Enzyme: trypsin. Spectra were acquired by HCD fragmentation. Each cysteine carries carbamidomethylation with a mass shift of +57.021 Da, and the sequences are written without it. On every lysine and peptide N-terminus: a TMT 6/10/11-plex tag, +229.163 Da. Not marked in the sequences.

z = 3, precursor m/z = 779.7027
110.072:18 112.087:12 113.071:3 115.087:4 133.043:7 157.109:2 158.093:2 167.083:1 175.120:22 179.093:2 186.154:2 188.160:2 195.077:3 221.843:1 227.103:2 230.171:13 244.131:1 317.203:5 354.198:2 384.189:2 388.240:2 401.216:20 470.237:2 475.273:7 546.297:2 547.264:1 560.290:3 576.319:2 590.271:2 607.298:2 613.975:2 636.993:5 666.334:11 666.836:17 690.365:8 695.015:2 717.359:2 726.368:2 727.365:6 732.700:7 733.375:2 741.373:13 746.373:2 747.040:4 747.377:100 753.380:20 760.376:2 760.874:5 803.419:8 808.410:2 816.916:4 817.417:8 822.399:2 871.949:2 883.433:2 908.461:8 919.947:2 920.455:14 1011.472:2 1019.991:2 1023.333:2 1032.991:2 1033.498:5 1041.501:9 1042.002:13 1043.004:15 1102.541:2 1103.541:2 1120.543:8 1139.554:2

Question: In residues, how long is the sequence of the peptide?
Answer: Length: 18 residues.

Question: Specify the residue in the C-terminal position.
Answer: It is arginine (R).

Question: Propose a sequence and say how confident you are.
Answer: {"SASTNCLRPDTSLHS[Phospho]PER": "99%"}

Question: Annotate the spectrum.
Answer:
110.072,imm H
112.087,imm R-NH3
133.043,imm C(cam)
157.109,y1-H2O
158.093,y1-NH3
175.120,y1
230.171,tag ion
317.203,b1
384.189,y3-NH3
388.240,b2
401.216,y3
470.237,y4-H3PO4
475.273,b3
560.290,b8 2+
576.319,b4
607.298,y5-H3PO4
666.334,b10 2+
666.836,b10 2+ 13C
690.365,b5
747.040,precursor-H3PO4 3+
760.376,b12 2+
808.410,b13-NH3 2+
816.916,b13 2+
817.417,b13 2+ 13C
908.461,y8-H3PO4
1120.543,y10-H3PO4

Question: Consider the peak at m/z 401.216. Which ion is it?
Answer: m/z 401.216 corresponds to y3, i.e. the last 3 residues (PER), charge 1+.

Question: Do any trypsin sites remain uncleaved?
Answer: No missed cleavages.

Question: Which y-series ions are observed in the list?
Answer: y1 and y3.